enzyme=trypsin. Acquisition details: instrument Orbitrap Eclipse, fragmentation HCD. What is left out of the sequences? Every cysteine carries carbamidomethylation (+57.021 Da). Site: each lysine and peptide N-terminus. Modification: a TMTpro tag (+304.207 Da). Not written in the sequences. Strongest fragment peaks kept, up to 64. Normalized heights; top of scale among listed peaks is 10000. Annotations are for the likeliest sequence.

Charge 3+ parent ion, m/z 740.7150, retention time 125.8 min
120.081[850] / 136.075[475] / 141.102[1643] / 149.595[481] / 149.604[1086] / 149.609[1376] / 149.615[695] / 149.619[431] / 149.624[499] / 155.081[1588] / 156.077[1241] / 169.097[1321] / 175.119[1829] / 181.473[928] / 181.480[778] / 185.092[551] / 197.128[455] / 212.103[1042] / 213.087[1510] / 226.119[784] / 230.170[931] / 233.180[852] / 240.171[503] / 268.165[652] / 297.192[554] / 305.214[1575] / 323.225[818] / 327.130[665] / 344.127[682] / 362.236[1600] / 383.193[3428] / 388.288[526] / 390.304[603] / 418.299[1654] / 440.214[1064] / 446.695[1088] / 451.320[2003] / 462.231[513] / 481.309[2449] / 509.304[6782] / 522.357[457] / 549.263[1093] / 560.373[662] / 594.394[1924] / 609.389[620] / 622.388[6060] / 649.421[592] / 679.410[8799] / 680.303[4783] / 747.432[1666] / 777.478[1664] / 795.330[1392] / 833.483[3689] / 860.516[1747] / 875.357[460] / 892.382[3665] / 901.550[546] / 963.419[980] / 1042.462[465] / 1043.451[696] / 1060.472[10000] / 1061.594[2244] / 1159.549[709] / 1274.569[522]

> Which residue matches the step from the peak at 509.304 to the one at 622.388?
For a gap of 113.084, the match is leucine or isoleucine (L/I), with residue mass 113.084.

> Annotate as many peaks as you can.
175.119 [y1], 462.231 [y4], 549.263 [y5], 680.303 [y6], 795.330 [y7], 892.382 [y8], 446.695 [y8++], 963.419 [y9], 1060.472 [y10], 1159.549 [y11], 1274.569 [y12], 362.236 [b1], 509.304 [b2], 622.388 [b3], 679.410 [b4], 833.483 [b6], 1061.594 [b8], 875.357 [y8-NH3], 1042.462 [y10-H2O], 1043.451 [y10-NH3], 481.309 [a2], 594.394 [a3], 141.102 [int(PA-CO)], 155.081 [int(GP)], 169.097 [int(PA)], 185.092 [int(PD-CO)], 197.128 [int(VP)], 212.103 [int(GPG)], 213.087 [int(PD)], 268.165 [int(IGP)], 344.127 [int(PDM)], 383.193 [int(PGID)], 120.081 [F immonium], 305.214 [tag ion]

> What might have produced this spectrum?
GFIGPGIDVPAPDMSTGER (0.99)

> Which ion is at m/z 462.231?
The identity of the m/z 462.231 peak is y4: the last 4 residues (TGER), charge 1+.